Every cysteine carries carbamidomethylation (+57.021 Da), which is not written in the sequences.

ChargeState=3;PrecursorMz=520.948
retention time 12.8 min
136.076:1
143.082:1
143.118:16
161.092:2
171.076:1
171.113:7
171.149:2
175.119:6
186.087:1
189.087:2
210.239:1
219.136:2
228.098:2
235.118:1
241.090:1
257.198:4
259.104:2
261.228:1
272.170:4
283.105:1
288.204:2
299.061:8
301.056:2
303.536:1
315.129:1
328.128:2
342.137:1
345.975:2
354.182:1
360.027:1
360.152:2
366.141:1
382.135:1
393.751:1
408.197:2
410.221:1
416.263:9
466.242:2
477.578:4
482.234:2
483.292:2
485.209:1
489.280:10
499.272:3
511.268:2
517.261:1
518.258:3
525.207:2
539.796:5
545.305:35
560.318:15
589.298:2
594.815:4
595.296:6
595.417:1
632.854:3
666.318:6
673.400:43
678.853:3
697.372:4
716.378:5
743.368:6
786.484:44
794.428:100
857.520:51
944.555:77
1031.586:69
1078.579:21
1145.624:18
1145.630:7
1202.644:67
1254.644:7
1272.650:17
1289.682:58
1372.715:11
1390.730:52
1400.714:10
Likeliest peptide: AVTSGNSSALKEQLR
Estimated confidence: almost certain
Bonds covered: 13 of 14; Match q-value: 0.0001; Source protein: Uncharacterized protein (CHLRE_06g278255v5, A0A2K3DPC8); Taxon: Chlamydomonas reinhardtii
Annotated peaks:
143.12: a2
161.09: internal TS-CO
171.08: internal TS-H2O
171.11: b2
175.12: y1
189.09: internal TS
259.10: internal SGN
288.20: y2
360.15: internal TSGN
416.26: y3
545.31: y4
673.40: y5
786.48: y6
857.52: y7
944.56: y8
1031.59: y9
1145.62: y10
1202.64: y11
1272.65: y12-NH3
1289.68: y12
1372.72: y13-H2O
1390.73: y13

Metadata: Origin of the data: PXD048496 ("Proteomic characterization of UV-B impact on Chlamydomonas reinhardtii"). The origin of the sample is Chlamydomonas reinhardtii. Experimental condition: material: cells, membrane-enriched pellet; treatment: control (UV-B blocked); time: 16 h; medium: High Salt Medium. Enzyme: trypsin. Spectra were acquired on Q Exactive HF.